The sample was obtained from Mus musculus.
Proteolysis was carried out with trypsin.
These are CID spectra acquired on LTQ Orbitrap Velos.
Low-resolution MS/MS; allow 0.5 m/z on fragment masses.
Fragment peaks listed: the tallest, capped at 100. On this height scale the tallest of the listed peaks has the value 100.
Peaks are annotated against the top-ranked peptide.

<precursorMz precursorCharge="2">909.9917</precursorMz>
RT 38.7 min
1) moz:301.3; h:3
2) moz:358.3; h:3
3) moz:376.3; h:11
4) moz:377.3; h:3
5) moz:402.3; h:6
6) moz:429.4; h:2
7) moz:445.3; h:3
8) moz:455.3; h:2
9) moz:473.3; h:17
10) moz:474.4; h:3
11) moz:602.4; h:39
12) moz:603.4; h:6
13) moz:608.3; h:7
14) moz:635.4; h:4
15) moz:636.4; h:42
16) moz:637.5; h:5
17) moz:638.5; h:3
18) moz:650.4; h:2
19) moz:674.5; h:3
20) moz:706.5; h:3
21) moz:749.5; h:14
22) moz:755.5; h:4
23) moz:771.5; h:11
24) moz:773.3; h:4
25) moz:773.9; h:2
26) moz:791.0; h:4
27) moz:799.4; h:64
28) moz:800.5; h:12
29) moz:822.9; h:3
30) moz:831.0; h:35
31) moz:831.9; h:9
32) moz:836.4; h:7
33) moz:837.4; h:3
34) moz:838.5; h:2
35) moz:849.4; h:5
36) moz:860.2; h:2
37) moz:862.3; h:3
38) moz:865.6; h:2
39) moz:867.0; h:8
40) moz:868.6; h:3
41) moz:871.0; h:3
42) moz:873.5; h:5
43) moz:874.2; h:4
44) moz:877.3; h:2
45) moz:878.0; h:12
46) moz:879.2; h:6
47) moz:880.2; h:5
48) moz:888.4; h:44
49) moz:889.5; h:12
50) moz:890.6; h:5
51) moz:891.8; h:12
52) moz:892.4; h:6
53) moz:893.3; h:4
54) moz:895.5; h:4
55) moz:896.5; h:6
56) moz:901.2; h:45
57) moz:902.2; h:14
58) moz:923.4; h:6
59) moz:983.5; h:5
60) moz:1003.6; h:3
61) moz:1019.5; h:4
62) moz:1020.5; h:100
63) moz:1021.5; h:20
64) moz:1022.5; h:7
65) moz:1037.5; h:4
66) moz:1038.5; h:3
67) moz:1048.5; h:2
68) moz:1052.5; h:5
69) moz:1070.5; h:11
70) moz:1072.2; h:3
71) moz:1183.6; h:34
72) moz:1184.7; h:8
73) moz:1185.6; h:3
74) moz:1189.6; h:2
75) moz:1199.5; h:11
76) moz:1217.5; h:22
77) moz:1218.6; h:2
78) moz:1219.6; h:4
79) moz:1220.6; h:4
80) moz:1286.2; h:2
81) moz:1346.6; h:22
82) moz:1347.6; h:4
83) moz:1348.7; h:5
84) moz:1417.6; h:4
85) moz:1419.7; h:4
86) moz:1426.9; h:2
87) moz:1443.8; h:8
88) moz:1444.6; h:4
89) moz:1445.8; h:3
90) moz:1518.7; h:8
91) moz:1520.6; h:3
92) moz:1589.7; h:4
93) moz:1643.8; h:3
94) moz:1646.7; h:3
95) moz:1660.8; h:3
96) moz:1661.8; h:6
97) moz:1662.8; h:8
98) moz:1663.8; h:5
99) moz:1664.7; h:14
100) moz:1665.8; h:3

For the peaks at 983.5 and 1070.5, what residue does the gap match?
The residue matching the gap of 87.0 is serine (S), residue mass 87.0.

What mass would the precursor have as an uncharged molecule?
1817.969 Da. Working: subtract the proton mass 1.00728 from the m/z, then multiply by 2.

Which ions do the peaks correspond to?
376.3 → y1
602.4 → y3
749.5 → y4
836.4 → y5
923.4 → y6
1020.5 → y7
1183.6 → y8
1346.6 → y9
1518.7 → y11
301.3 → b1
402.3 → b2
473.3 → b3
636.4 → b4
799.4 → b5
896.5 → b6
983.5 → b7
1070.5 → b8
1217.5 → b9
1443.8 → b11
358.3 → y1-H2O
1003.6 → y7-NH3
455.3 → b3-H2O
1052.5 → b8-H2O
1199.5 → b9-H2O
445.3 → a3
608.3 → a4
771.5 → a5
1189.6 → a9
901.2 → parent-H2O^2
377.3 → y1+i
474.4 → b3+i
603.4 → y3+i
637.5 → b4+i
800.5 → b5+i
837.4 → y5+i
1021.5 → y7+i
1184.7 → y8+i
1218.6 → b9+i
1347.6 → y9+i
1444.6 → b11+i

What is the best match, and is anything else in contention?
[+229.1629]-ATAYYPSSFPEK[+229.1629]
Est. probability: 99%

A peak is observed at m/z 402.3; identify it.
The identity of the m/z 402.3 peak is b2: the first 2 residues (AT), charge 1+.